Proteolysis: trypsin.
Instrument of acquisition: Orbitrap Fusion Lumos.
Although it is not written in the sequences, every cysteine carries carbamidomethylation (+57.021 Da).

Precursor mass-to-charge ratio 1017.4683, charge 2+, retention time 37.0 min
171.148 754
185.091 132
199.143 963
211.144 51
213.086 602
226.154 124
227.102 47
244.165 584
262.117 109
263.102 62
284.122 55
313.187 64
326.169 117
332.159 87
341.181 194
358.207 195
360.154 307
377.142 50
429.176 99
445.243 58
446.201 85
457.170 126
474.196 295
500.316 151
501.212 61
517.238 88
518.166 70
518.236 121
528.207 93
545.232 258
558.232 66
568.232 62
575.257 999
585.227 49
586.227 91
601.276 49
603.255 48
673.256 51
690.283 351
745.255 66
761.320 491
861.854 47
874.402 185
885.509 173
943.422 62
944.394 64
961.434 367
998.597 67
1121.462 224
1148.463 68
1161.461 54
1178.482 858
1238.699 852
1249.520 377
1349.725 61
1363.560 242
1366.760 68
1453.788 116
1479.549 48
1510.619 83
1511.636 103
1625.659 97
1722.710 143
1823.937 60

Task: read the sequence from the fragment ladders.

The neutral mass calculated from the precursor m/z 1017.4683 and charge 2+ is 2032.922 Da.

y ladder (C-terminus first), start = water + proton (19.018):
y2 244.165: +225.147 = a gap that may be K + P (this step gives no order)
y3 358.207: +114.042 = N
y4 518.236: +160.029 = C(+57.02)
y5 575.257: +57.021 = G
y6 690.283: +115.026 = D
y7 761.320: +71.037 = A
y8 874.402: +113.082 = L/I
y9 961.434: +87.032 = S
y10 1121.462: +160.028 = C(+57.02)
y11 1178.482: +57.020 = G
y12 1249.520: +71.038 = A
y13 1363.560: +114.040 = N
y14 1510.619: +147.059 = F
y15 1625.659: +115.040 = D
y16 1722.710: +97.051 = P
The gap from the last y ion to the whole peptide (MH+) is 311.22, which corresponds to a stretch that the mass alone does not identify

Together the steps give [311.22 Da]PDFNAGCSLADGCN[225.147 Da], with each open stretch written as its mass. I and L are not distinguished.

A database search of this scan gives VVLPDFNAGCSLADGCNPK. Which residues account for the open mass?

- VVL: calculated 311.221, observed 311.22
- PK: calculated 225.148, observed 225.147
Calculated mass 2032.935 Da; observed 2032.922 Da.

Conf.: confident, 99%
Labelled peaks: a2+ (171.15) | int PD-CO (185.09) | b2+ (199.14) | int LP (211.14) | int PD (213.09) | y2-H2O+ (226.15) | y2+ (244.17) | int FN (262.12) | int DF (263.10) | int LPD (326.17) | y3-NH3+ (341.18) | y3+ (358.21) | int PDF (360.15) | int DFN (377.14) | int PDFN (474.20) | y4-NH3+ (501.21) | y4+ (518.24) | int PDFNA (545.23) | y5-NH3+ (558.23) | y5+ (575.26) | y6-NH3+ (673.26) | y6+ (690.28) | y7+ (761.32) | y16++ (861.85) | y8+ (874.40) | y9-H2O+ (943.42) | y9+ (961.43) | y10+ (1121.46) | y11-NH3+ (1161.46) | y11+ (1178.48) | y12+ (1249.52) | y13+ (1363.56) | y14+ (1510.62) | y15+ (1625.66) | y16+ (1722.71)